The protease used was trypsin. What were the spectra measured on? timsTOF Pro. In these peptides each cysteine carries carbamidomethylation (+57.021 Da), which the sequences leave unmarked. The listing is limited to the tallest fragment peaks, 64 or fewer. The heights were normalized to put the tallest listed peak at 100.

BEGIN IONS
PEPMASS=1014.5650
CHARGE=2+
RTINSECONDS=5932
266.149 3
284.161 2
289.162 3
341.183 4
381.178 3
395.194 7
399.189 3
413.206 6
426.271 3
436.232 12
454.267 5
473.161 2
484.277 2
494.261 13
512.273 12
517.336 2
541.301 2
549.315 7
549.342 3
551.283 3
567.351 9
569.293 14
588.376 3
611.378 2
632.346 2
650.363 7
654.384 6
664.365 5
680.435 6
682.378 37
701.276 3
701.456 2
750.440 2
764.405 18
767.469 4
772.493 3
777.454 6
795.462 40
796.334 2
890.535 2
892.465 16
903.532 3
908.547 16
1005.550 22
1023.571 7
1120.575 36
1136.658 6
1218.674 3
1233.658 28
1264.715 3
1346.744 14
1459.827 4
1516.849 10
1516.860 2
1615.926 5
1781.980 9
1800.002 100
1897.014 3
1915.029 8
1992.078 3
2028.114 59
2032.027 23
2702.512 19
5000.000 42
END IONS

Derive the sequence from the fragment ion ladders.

Converting the precursor at m/z 1014.5650 (2+) to neutral mass gives 2027.115 Da.

Starting from water plus a proton (19.018), the y series reads from the C-terminus:
y2 289.162: +270.144 = a gap (could be N + R, in either order)
y3 436.232: +147.070 = F
y4 549.315: +113.083 = L/I
y5 650.363: +101.048 = T
y6 764.405: +114.042 = N
y7 892.465: +128.060 = Q
y8 1005.550: +113.085 = L/I
y9 1120.575: +115.025 = D
y10 1233.658: +113.083 = L/I
y11 1346.744: +113.086 = L/I
y12 1459.827: +113.083 = L/I
y13 1516.849: +57.022 = G
y14 1615.926: +99.077 = V
y16 1800.002: +184.076 = a gap (could be P + S, in either order)
y17 1915.029: +115.027 = D
The whole peptide (MH+) lies 113.09 above the last y ion, matching L/I

For the b series, read from the N-terminus and start from a proton (1.007):
b? 413.206: +412.199 = an unassigned stretch
b? 512.273: +99.067 = V
b? 569.293: +57.020 = G
b? 682.378: +113.085 = L/I
b? 795.462: +113.084 = L/I
b? 908.547: +113.085 = L/I
b? 1023.571: +115.024 = D
b? 1136.658: +113.087 = L/I
b? 1264.715: +128.057 = Q

The steps fix LD<184.076>VGLLLDLQNTLF<270.144>, where a mass stands for residues that they leave open. Any L could be I.

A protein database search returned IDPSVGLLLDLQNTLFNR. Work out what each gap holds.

Gap 184.076 -> PS (184.085)
Gap 270.144 -> NR (270.144)
Its calculated mass is 2027.105 Da, and the precursor gives 2027.115.

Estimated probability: 0.99
Interpreted peaks: y2 289.16, y3 436.23, y4 549.32, y5 650.36, y6 764.41, y7 892.47, y8 1005.55, y9 1120.58, y10 1233.66, y11 1346.74, y12 1459.83, y13 1516.85, y14 1615.93, y16 1800.00, y17 1915.03, b4 413.21, b5 512.27, b6 569.29, b7 682.38, b8 795.46, b9 908.55, b10 1023.57, b11 1136.66, b12 1264.72, y5-H2O 632.35, y16-H2O 1781.98, y17-H2O 1897.01, b4-H2O 395.19, b5-H2O 494.26, b6-H2O 551.28, b7-H2O 664.37, b8-H2O 777.45, b9-H2O 890.54, a5 484.28, a6 541.30, a7 654.38, a8 767.47, precursor 2028.11, internal-PSV-H2O 266.15, internal-PSV 284.16, internal-PSVG 341.18, internal-DPSV 399.19, internal-PSVGL 454.27, internal-PSVGLL 567.35